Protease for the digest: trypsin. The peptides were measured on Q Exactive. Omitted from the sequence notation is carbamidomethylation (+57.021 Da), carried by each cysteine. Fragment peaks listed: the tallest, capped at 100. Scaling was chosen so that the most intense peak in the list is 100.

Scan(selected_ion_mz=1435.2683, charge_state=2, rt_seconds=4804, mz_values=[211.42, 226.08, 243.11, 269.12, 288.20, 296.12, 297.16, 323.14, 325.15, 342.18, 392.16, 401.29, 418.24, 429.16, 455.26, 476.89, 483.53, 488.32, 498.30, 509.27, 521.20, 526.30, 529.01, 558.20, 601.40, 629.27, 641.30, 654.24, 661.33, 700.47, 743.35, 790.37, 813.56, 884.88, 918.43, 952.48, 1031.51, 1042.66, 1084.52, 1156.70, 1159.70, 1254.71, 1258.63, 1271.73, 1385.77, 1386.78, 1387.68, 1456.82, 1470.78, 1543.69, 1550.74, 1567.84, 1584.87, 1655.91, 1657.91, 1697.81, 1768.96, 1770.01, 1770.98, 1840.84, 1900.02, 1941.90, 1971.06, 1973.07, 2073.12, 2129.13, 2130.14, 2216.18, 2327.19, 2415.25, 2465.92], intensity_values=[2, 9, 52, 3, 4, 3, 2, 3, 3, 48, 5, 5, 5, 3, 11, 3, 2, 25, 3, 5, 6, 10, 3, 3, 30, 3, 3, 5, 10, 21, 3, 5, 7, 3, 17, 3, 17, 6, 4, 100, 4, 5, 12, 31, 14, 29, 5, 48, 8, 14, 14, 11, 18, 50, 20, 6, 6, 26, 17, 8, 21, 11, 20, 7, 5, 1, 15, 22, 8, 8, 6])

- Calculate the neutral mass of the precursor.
  In daltons, 2868.522, from (m/z − 1.00728) × 2.

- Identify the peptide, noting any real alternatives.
  NQVLAQSGTAMLAQANN(deam)NTQLVLSLLR
Chance of being right: 0.98

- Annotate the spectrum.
  226.08 = b2-NH3, 243.11 = b2, 288.20 = y2, 325.15 = b3-NH3, 342.18 = b3, 401.29 = y3, 455.26 = b4, 488.32 = y4, 498.30 = a5, 509.27 = b5-NH3, 526.30 = b5, 601.40 = y5, 700.47 = y6, 813.56 = y7, 952.48 = b10-H2O, 1042.66 = y9, 1156.70 = y10, 1254.71 = y11-NH3, 1271.73 = y11, 1385.77 = y12, 1456.82 = y13, 1567.84 = y14-NH3, 1584.87 = y14, 1655.91 = y15, 1900.02 = y17, 1971.06 = y18, 2129.13 = y20, 2216.18 = y21, 2327.19 = y22-NH3, 2415.25 = y23

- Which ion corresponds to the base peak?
  m/z 1156.70, ion y10, the last 10 residues (NTQLVLSLLR), charge 1+.